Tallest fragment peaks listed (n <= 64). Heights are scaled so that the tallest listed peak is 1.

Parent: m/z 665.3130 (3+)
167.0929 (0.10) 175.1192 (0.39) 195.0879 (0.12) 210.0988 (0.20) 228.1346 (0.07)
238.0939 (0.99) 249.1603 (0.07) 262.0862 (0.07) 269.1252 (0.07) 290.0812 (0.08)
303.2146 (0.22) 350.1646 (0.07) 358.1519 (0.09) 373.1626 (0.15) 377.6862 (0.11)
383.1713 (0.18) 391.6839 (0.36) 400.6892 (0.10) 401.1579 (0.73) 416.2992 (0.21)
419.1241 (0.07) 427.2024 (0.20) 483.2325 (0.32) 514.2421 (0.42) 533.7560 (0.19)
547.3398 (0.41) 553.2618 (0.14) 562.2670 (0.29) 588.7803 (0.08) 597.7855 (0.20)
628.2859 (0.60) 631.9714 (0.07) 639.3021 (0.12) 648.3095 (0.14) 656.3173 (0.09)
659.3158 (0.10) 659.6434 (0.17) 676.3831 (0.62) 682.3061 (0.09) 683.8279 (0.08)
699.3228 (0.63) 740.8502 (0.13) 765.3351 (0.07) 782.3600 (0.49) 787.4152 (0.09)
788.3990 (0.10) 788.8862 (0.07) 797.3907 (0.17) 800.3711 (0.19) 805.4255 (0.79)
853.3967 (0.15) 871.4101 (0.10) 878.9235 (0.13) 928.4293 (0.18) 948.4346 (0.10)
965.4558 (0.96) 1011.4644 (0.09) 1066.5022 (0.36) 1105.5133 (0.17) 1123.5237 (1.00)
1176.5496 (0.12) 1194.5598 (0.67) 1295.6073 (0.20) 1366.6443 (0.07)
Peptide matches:
1) [Carbamyl]-GHYLNATAGTC[Carbamidomethyl]EEMIKR (prob. 45%)
2) [Carbamyl]-GHYLNATAGTC[Carbamidomethyl]EEMLKR (prob. 45%)
Leucine and isoleucine cannot be told apart here.
Precursor neutral mass: 1992.917 Da
Peak identities under the best match:
* 175.1192 = y1
* 303.2146 = y2
* 416.2992 = y3
* 547.3398 = y4
* 676.3831 = y5
* 805.4255 = y6
* 965.4558 = y7
* 483.2325 = y7^2
* 1066.5022 = y8
* 533.7560 = y8^2
* 1123.5237 = y9
* 562.2670 = y9^2
* 1194.5598 = y10
* 597.7855 = y10^2
* 1295.6073 = y11
* 648.3095 = y11^2
* 1366.6443 = y12
* 683.8279 = y12^2
* 740.8502 = y13^2
* 797.3907 = y14^2
* 878.9235 = y15^2
* 631.9714 = y16^3
* 238.0939 = b2
* 401.1579 = b3
* 514.2421 = b4
* 628.2859 = b5
* 699.3228 = b6
* 350.1646 = b6^2
* 800.3711 = b7
* 400.6892 = b7^2
* 871.4101 = b8
* 928.4293 = b9
* 787.4152 = y6-H2O
* 788.3990 = y6-NH3
* 948.4346 = y7-NH3
* 1105.5133 = y9-H2O
* 553.2618 = y9-H2O^2
* 1176.5496 = y10-H2O
* 588.7803 = y10-H2O^2
* 639.3021 = y11-H2O^2
* 782.3600 = b7-H2O
* 391.6839 = b7-H2O^2
* 853.3967 = b8-H2O
* 427.2024 = b8-H2O^2
* 1011.4644 = b10-H2O
* 210.0988 = a2
* 373.1626 = a3
* 659.3158 = precursor-H2O^3
* 659.6434 = precursor-NH3^3
* 228.1346 = internal-LN
* 262.0862 = internal-TC[Carbamidomethyl]
* 290.0812 = internal-C[Carbamidomethyl]E
* 419.1241 = internal-C[Carbamidomethyl]EE

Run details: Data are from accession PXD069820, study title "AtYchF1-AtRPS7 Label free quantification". Taxon: Arabidopsis thaliana. Conditions of this sample: material: whole seedlings; time: 11 days old. enzyme=trypsin. Fragment spectra were generated by HCD and measured on Orbitrap Fusion Lumos.